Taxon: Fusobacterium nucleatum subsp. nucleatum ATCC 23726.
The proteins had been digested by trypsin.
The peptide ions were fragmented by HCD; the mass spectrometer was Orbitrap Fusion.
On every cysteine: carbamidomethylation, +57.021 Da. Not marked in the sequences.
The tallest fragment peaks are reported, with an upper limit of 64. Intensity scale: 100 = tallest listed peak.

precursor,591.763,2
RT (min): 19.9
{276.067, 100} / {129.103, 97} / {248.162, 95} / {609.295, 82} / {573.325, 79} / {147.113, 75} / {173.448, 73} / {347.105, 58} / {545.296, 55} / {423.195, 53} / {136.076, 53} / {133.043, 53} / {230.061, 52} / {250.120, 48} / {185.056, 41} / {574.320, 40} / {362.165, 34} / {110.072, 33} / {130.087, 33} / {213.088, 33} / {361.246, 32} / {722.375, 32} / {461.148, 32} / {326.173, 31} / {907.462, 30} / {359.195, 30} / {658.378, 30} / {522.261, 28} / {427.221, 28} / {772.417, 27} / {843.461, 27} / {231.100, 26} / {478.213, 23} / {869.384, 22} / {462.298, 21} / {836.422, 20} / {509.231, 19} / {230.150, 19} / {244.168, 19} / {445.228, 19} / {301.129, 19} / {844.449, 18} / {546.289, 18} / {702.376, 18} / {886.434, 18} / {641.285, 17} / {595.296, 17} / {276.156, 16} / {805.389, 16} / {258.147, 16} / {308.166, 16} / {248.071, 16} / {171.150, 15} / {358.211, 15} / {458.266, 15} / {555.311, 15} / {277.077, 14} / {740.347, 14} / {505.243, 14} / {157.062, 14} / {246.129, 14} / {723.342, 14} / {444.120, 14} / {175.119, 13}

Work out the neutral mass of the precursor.
1181.511 Da, from (m/z − 1.00728) × 2.

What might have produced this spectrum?
CDANISVM[+15.9949]EK
Certainty: almost certain
Lower-ranked matches: none

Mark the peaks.
y1-H2O 129.103 | y1-NH3 130.087 | a1 133.043 | y1 147.113 | a2 248.071 | y2-H2O 258.147 | b2 276.067 | y2 276.156 | b3 347.105 | y3-CH4SO 359.195 | y3 423.195 | b4-NH3 444.120 | y8-H2O 2+ 445.228 | y4-CH4SO 458.266 | b4 461.148 | y4-NH3 505.243 | y4 522.261 | y5-CH4SO 545.296 | y5 609.295 | y6-CH4SO 658.378 | y6 722.375 | y7 836.422 | y8-CH4SO 843.461 | y8 907.462

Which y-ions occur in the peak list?
y1, y2, y3, y4, y5, y6, y7 and y8.